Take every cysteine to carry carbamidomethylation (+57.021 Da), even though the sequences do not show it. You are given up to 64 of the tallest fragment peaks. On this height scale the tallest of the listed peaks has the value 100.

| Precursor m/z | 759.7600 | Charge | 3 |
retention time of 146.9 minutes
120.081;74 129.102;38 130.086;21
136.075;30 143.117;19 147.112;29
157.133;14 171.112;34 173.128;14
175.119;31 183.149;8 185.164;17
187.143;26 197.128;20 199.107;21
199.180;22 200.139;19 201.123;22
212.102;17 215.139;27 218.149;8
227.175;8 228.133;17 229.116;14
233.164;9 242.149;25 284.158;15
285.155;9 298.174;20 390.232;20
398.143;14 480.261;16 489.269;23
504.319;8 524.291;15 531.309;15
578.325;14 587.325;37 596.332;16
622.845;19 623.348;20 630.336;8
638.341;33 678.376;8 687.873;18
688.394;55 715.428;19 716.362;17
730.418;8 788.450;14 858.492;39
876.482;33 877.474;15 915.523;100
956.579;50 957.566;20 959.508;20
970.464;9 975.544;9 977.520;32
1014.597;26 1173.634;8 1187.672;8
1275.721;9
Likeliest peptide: TPPPELLQTLTAVGGIGQLTAAK with an M+1 precursor [90%]
Calculated mass: 2275.2787 Da; Bonds covered: 10 of 22; Taxon: Homo sapiens; Residues the ladder does not order: T1-P2, P3-Q8, L10-A12, G15-I16, G17-L19, T20-A21
Annotated peaks:
| m/z | ion |
|---|---|
| 915.523 | y10 |
| 688.394 | y7 |
| 858.492 | y9 |
| 129.102 | y1-H2O |
| 171.112 | a2 |
| 876.482 | b8 |
| 977.520 | b9 |
| 147.112 | y1 |
| 1014.597 | y11 |
| 201.123 | y2-NH3 |
| 130.086 | y1-NH3 |
| 199.107 | b2 |
| 390.232 | y4 |
| 959.508 | b9-H2O |
| 200.139 | y2-H2O |
| 228.133 | internal AVG |
| 285.155 | internal AVGG |
| 218.149 | y2 |
| 730.418 | b7-H2O |
| 1173.634 | b11-H2O |
| 678.376 | internal PPELLQ |

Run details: Sample organism: Homo sapiens. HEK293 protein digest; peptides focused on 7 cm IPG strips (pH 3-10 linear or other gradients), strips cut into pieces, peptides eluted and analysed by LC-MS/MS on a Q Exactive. The sample: run type: fraction series; strain: HEK293; material: cells; dose: 1 mg peptide; fraction: 02. Proteins were digested with trypsin. The method of fragmentation was HCD.